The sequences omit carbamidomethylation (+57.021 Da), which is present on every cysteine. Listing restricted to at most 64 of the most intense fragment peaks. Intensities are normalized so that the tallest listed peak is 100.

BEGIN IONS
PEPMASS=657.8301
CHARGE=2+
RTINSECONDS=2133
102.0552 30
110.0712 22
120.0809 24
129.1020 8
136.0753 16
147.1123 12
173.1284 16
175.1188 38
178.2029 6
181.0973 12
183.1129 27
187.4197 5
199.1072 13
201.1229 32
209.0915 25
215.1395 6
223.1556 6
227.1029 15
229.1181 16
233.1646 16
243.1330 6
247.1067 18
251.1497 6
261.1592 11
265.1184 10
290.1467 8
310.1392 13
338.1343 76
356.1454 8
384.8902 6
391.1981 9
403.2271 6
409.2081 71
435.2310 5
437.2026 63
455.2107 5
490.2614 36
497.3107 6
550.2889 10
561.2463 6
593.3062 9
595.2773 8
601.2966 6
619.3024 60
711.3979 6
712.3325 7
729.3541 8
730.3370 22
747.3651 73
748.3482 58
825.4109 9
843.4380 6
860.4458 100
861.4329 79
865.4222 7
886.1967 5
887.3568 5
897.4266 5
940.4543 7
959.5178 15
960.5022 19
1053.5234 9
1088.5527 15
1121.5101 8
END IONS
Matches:
1) EPEVLQESLDR 99%
Modifications: none; Error: -0.5 ppm; Matched intensity: 58%; Neutral mass: 1313.646 Da; Order not fixed by the main ion series: none
Peaks accounted for:
ion	m/z
a(1)	102.06
int SL-CO	173.13
y(1)	175.12
int SL-H2O	183.11
a(2)	199.11
int SL	201.12
b(2)-H2O	209.09
b(2)	227.10
int EV	229.12
y(2)	290.15
b(3)-H2O	338.13
b(3)	356.15
y(3)	403.23
b(4)-H2O	437.20
b(4)	455.21
y(4)	490.26
b(5)-H2O	550.29
y(10)^2	593.31
y(5)-H2O	601.30
y(5)	619.30
y(6)-H2O	729.35
y(6)-NH3	730.34
y(6)	747.37
b(7)	825.41
y(7)	860.45
y(8)	959.52
y(9)	1088.55

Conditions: Experimental condition: run type: standard. The data were collected using HCD fragmentation. Material: synthetic peptides.